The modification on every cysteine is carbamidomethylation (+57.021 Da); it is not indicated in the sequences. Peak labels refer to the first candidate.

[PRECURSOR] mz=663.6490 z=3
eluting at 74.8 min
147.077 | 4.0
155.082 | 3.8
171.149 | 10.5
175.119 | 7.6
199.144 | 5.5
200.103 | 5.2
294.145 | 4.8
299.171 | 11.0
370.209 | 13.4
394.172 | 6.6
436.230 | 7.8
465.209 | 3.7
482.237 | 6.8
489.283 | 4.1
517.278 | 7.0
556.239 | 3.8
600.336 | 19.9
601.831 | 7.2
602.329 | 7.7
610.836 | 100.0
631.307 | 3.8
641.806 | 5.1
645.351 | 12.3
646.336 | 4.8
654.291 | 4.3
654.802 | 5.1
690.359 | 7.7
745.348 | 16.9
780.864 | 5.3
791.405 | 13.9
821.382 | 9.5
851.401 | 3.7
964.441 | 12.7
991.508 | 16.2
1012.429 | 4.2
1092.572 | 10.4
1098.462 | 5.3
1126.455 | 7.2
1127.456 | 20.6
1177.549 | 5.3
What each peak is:
b2+ 200.103
b6-H2O+ 482.237
y14++ 745.348
y15++ 780.864
y7+ 821.382
b10-H2O+ 851.401
y11+ 1177.549
Proposed sequence: QAAGTAPSQGEGLSADHYTK (prob. 90%)
Bond coverage: 5 of 19
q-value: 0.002
Measured neutral mass: 1987.925 Da
Stretches of unproven order: Q1-A2, A3-T5, P7-Q9, G10-L13, S14-K20

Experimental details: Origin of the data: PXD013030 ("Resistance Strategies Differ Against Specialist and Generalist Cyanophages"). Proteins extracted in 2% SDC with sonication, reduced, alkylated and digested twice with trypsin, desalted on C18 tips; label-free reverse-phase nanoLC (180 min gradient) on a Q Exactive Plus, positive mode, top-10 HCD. Conditions of this sample: organism: Synechococcus; treatment: cyanophage infection. Cleaved with trypsin. Precursors were fragmented using HCD.